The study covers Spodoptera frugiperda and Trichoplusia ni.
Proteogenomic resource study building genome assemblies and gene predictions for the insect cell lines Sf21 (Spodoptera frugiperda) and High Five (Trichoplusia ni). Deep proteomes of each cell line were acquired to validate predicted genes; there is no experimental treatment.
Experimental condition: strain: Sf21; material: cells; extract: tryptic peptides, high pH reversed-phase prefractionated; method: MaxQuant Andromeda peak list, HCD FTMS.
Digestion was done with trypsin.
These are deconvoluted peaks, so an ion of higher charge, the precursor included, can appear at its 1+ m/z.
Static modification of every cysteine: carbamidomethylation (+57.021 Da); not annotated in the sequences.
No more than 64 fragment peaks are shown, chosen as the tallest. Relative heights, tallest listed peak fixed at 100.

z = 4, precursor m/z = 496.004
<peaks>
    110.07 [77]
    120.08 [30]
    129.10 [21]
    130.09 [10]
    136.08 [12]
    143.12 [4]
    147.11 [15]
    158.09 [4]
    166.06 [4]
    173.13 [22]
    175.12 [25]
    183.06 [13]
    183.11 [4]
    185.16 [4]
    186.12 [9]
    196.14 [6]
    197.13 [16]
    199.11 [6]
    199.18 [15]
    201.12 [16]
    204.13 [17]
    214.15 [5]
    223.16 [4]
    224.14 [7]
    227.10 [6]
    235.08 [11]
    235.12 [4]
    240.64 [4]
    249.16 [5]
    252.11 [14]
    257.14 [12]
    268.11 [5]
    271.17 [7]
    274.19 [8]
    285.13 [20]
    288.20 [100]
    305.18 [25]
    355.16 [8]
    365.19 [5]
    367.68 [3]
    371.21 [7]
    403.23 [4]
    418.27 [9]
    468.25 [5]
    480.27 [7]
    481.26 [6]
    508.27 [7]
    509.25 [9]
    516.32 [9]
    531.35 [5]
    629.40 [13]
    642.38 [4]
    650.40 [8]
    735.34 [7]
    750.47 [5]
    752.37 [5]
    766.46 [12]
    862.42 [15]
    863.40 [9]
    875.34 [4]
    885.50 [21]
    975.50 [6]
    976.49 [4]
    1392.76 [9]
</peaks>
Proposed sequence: IINHFSEMNEHIIDIR [probable]
PTMs: none; Elemental formula: C87H137N25O26S; Theoretical neutral mass: 1979.9887 Da; Matched intensity: 39%; Cleavages seen: 7 of 15; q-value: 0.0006; Precursor neutral mass: 1979.987 Da; Order not shown by the fragments: I1-H4, F5-E10
Ions assigned:
| m/z | ion |
|---|---|
| 110.07 | H immonium |
| 120.08 | F immonium |
| 158.09 | y(1)-NH3 |
| 175.12 | y(1) |
| 199.18 | a(2) |
| 271.17 | y(2)-NH3 |
| 288.20 | y(2) |
| 365.19 | int. INH |
| 403.23 | y(3) |
| 516.32 | y(4) |
| 629.40 | y(5) |
| 752.37 | y(12)(2+) |
| 766.46 | y(6) |